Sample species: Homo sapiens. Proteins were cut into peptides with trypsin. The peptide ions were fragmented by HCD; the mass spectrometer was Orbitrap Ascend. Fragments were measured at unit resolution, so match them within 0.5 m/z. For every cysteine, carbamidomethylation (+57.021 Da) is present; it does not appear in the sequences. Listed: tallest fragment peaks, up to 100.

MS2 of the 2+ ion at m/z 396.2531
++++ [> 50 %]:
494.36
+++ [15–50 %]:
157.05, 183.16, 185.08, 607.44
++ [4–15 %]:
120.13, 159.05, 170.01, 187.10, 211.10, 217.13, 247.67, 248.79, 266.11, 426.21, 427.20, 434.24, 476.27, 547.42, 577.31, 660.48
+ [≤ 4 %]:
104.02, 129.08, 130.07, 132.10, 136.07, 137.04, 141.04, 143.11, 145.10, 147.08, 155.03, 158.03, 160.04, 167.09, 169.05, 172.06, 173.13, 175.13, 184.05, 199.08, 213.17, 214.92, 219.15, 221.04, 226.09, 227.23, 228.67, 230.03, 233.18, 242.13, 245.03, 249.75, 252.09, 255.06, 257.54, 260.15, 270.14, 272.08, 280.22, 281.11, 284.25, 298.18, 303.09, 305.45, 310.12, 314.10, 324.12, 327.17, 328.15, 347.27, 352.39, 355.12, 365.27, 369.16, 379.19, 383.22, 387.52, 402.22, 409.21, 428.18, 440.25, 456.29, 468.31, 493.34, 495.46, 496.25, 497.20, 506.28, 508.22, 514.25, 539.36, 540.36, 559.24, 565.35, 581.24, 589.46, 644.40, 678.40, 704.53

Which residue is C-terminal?
Arginine, R.

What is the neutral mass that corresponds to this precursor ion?
790.492 Da = 2 × (m/z − 1.00728).

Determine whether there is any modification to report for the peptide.
Yes, namely a heavy SILAC label on R7.

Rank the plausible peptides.
SPLPIVR(+10)
Estimated confidence: fairly confident, 90%
Other candidates: none

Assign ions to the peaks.
- a2, 157.05
- b2 or y1, 185.08
- y4++, 247.67
- a3, 270.14
- b3-H2O, 280.22
- y2, 284.25
- b3, 298.18
- y4, 494.36
- y4 iso1, 495.46
- y5 or b6, 607.44
- y6, 704.53

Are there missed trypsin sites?
Zero.

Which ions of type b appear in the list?
b3.